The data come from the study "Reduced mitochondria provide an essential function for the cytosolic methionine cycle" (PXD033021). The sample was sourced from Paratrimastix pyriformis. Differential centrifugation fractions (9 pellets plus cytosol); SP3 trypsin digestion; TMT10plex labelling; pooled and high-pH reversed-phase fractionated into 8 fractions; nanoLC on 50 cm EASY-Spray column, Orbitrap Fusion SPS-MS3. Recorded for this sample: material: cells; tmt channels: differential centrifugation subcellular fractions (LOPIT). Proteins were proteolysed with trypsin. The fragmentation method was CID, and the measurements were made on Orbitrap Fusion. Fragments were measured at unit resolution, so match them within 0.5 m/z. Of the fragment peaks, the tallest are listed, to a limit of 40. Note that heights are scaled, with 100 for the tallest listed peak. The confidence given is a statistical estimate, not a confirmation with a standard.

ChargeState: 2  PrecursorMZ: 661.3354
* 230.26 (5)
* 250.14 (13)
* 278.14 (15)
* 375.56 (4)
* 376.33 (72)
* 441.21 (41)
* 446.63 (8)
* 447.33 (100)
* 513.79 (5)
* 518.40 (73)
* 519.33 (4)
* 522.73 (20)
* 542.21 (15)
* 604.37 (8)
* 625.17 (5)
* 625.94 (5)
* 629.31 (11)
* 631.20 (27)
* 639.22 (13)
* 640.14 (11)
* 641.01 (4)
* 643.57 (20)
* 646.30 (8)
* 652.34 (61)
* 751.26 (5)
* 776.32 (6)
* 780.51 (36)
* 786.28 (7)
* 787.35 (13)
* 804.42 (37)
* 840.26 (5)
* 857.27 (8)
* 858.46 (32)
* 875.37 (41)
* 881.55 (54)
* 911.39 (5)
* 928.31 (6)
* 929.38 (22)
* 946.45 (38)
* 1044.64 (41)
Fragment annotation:
  376.33 y1
  447.33 y2
  518.40 y3
  780.51 y5
  881.55 y6
  1044.64 y7
  522.73 y7(2+)
  604.37 y8(2+)
  278.14 b2
  441.21 b3
  542.21 b4
  804.42 b6
  875.37 b7
  946.45 b8
  513.79 y7-H2O(2+)
  639.22 b5-H2O
  786.28 b6-H2O
  787.35 b6-NH3
  857.27 b7-H2O
  928.31 b8-H2O
  929.38 b8-NH3
  250.14 a2
  629.31 a5
  776.32 a6
  652.34 parent-H2O(2+)
  519.33 y3 isotope
Putative peptide: NYYTDFAAK[TMT6plex]
Reliability: 99%
PTMs: a TMT 6/10/11-plex tag on K9
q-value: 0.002
Precursor neutral mass: 1320.656 Da
Residues whose order the peaks leave open: D5-F6